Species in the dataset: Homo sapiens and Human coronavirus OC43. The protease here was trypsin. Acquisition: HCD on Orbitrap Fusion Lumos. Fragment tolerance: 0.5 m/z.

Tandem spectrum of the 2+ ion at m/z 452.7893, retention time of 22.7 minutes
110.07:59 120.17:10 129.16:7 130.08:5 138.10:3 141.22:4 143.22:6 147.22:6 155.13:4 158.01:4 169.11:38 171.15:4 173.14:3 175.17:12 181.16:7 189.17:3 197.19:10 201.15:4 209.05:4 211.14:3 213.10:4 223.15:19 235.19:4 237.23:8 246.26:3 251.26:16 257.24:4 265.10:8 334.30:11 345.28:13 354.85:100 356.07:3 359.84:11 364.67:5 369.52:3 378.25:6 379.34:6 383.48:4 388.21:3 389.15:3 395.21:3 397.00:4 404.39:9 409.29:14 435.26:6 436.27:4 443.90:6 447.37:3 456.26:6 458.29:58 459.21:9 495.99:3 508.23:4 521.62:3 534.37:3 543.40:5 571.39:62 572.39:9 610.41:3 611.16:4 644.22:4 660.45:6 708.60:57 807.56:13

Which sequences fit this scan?
- PVHILAVR: very strong, 99%

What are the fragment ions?
354.85,y6^2
571.39,y5
110.07,Imm-H
458.29,y4
708.60,y6
169.11,a2
807.56,y7
345.28,y3
175.17,y1
334.30,b3
197.19,b2
459.21,y4 M+1
404.39,y7^2
572.39,y5 M+1
257.24,y2-17
447.37,b4

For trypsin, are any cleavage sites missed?
There are none.